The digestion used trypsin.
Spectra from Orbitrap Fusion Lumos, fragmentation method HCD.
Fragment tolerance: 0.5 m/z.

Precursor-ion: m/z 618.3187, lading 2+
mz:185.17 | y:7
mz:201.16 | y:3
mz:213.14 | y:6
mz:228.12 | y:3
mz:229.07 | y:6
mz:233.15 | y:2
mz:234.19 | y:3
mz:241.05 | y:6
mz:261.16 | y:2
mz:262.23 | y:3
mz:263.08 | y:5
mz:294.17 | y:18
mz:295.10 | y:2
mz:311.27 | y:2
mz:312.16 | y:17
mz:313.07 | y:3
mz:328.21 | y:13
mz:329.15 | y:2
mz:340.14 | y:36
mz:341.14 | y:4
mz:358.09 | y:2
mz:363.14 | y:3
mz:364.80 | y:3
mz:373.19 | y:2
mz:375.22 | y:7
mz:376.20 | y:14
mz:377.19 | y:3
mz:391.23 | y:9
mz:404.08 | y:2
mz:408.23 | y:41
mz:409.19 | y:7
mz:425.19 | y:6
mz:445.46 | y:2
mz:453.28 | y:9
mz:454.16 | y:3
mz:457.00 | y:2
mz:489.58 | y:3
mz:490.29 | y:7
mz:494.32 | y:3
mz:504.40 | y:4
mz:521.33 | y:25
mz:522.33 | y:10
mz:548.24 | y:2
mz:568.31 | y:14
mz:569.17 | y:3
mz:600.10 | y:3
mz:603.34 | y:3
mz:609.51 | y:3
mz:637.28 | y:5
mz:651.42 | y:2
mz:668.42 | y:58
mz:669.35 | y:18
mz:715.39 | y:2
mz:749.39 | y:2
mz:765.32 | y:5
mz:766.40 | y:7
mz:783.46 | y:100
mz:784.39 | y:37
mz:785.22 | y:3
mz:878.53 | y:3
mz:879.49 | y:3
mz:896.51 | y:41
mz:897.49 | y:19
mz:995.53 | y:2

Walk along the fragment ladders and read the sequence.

Given a precursor m/z of 618.3187 and a charge of 2+, the neutral mass equals 1234.623 Da.

From a start of water plus a proton (19.018), the y ions read from the C-terminal end:
y2 294.17: +275.15 = a gap that may be F + K/Q, or K/Q + M(+15.99) (this step gives no order)
y3 408.23: +114.06 = N
y4 521.33: +113.10 = L/I
y5 668.42: +147.09 = F
y6 783.46: +115.04 = D
y7 896.51: +113.05 = L/I
y8 995.53: +99.02 = V
Remaining mass between the last y ion and MH+: 240.10 = a gap that may be C + H (this step gives no order)

The b ladder begins at 1.007 (a proton) and is read from the N-terminus:
b2 241.05: +240.04 = a gap that may be C + H (this step gives no order)
b3 340.14: +99.09 = V
b4 453.28: +113.14 = L/I
b5 568.31: +115.03 = D
b6 715.39: +147.08 = F

These singly charged ions give only part of the sequence: [240.04]VLDFLN[275.15]. I and L are not distinguished.

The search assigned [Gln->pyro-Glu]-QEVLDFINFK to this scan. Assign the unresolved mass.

- [Gln->pyro-Glu]-QE: calculated 240.075, observed 240.04
- FK: calculated 275.163, observed 275.15
Its calculated mass is 1234.623 Da, and the precursor gives 1234.623.

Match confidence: 99%
Peak annotations: 294.17: y2; 408.23: y3; 521.33: y4; 668.42: y5; 783.46: y6; 896.51: y7; 995.53: y8; 241.05: b2; 340.14: b3; 453.28: b4; 568.31: b5; 715.39: b6; 391.23: y3-NH3; 504.40: y4-NH3; 651.42: y5-NH3; 765.32: y6-H2O; 766.40: y6-NH3; 878.53: y7-H2O; 879.49: y7-NH3; 213.14: a2; 312.16: a3; 425.19: a4; 409.19: y3 isotope; 454.16: b4 isotope; 522.33: y4 isotope; 569.17: b5 isotope; 669.35: y5 isotope; 784.39: y6 isotope; 897.49: y7 isotope